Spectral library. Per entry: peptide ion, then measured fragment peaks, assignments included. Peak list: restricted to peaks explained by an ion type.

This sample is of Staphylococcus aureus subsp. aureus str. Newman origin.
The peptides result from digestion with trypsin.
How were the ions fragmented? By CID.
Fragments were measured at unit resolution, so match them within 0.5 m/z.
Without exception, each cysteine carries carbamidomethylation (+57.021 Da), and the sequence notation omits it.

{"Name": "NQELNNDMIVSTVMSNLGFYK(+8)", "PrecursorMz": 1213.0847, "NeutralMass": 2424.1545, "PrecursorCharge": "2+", "productMz": [522.34,635.46,836.51,837.56,941.54,942.41,959.56,967.56,968.52,1055.61,1056.61,1066.75,1067.68,1072.37,1154.51,1155.66,1167.67,1168.84,1171.72,1172.81,1254.72,1255.81,1336.65,1353.85,1354.78,1440.89,1441.83,1458.75,1459.70,1466.84,1467.98,1589.89,1598.06,1599.02,1713.11,1714.02,1827.05,1828.03,1904.08,1941.16,1942.09], "ab": [75,62,245,44,64,74,49,531,154,126,91,263,96,84,206,178,236,71,233,56,1000,374,47,925,312,42,43,47,44,359,136,47,143,54,102,85,76,49,60,147,147], "annotation": ["y4","y5","y7","y7 M+1","b8-H2O","b8-NH3","b8","y8","y8 M+1","b9-NH3","b9-NH3 M+1","y9","y9 M+1","b9","b10-NH3","b10-NH3 M+1","y10","y10 M+1","b10","b10 M+1","y11","y11 M+1","y12-NH3","y12","y12 M+1","b13-H2O","b13-NH3","b13","b13 M+1","y13","y13 M+1","b14","y14","y14 M+1","y15","y15 M+1","y16","y16 M+1","b17","y17","y17 M+1"]}
Confidence: 99%

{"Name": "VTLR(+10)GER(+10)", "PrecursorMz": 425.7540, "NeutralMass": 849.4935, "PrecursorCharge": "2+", "productMz": [167.12,173.16,185.17,201.13,371.35,372.30,376.32,416.81,480.40,632.49,638.52,648.49,666.51,667.50,733.54], "ab": [26,41,192,38,118,15,81,1000,51,222,84,35,387,75,156], "annotation": ["y1-H2O","a2","y1","b2","y3","y3 M+1","y6 2+","prec-H2O 2+","b4","y5-H2O","a6","b6-H2O","b6","b6 M+1","y6-H2O"]}
Confidence: 98%

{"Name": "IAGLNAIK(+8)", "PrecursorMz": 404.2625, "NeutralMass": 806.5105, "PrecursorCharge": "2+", "productMz": [155.15,157.04,185.07,394.95,453.35,623.44,694.45], "ab": [14,102,205,438,48,1000,264], "annotation": ["y1","a2","b2","prec-H2O 2+","y4","y6","y7"]}
Confidence: 99%

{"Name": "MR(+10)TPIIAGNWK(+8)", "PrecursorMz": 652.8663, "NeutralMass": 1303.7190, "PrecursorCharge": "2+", "productMz": [281.16,298.23,341.27,399.29,455.44,512.38,581.51,583.41,584.50,609.48,643.78,696.51,722.57,723.59,793.59,794.65,850.62,851.67,906.65,964.73,965.73,1007.78,1008.76,1122.76,1150.76,1151.73], "ab": [68,110,165,58,65,205,97,353,65,232,1000,132,511,147,437,75,168,56,210,641,174,182,50,118,276,146], "annotation": ["b2-NH3","b2","y2","b3","y3","y4","a5","y5","y5 M+1","b5","prec-H2O 2+","y6","b6","b6 M+1","b7","b7 M+1","b8","b8 M+1","y8","b9","b9 M+1","y9","y9 M+1","a10","b10","b10 M+1"]}
Confidence: 99%